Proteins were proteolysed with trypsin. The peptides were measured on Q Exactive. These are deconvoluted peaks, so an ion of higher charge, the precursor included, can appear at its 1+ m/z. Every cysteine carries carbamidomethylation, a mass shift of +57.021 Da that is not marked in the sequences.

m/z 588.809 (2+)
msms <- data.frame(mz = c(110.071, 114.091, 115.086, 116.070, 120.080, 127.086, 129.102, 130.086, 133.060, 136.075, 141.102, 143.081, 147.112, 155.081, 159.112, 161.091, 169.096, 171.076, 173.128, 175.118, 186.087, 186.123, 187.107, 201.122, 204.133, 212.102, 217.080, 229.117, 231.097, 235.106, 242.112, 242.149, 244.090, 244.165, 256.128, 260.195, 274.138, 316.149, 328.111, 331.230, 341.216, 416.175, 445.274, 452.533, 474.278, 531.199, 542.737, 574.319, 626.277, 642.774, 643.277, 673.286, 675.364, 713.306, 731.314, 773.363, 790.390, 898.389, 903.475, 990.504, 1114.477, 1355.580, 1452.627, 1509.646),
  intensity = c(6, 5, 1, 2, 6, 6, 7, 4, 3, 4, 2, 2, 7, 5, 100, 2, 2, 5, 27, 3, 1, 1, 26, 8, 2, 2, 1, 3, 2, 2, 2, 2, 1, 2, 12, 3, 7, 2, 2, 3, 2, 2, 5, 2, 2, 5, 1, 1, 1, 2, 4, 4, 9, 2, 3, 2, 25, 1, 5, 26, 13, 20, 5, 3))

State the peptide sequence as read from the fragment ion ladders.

Precursor m/z 588.809, charge 2+, neutral mass 1175.603 Da.

The y series goes from the C-terminus, and its starting value is water plus a proton (19.018):
y1 147.112: +128.094 = K
y2 260.195: +113.083 = L/I
y3 331.230: +71.035 = A
y4 445.274: +114.044 = N
y5 574.319: +129.045 = E
y6 675.364: +101.045 = T
y7 790.390: +115.026 = D
y8 903.475: +113.085 = L/I
y9 990.504: +87.029 = S
The gap from the last y ion to the whole peptide (MH+) is 186.11, which corresponds to a mass that would fit S + V

For the b series, read from the N-terminus and start from a proton (1.007):
b2 187.107: +186.100 = a mass that would fit S + V
b3 274.138: +87.031 = S

From these steps alone: <186.100>SLDTENALK. I and L are not distinguished.

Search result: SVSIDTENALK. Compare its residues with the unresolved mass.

SV weighs 186.100, for the gap of 186.100.
Total: 1175.603 Da calculated, 1175.603 Da from the precursor.

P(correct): 99%
Matched peaks: 147.112: y1+, 260.195: y2+, 331.230: y3+, 445.274: y4+, 574.319: y5+, 675.364: y6+, 790.390: y7+, 903.475: y8+, 990.504: y9+, 187.107: b2+, 274.138: b3+, 129.102: y1-H2O+, 130.086: y1-NH3+, 773.363: y7-NH3+, 169.096: b2-H2O+, 256.128: b3-H2O+, 159.112: a2+, 173.128: int. SI-CO, 186.087: int. NA, 201.122: int. SI, 217.080: int. DT, 229.117: int. ID, 231.097: int. TE, 244.090: int. EN, 316.149: int. SID, 416.175: int. TENA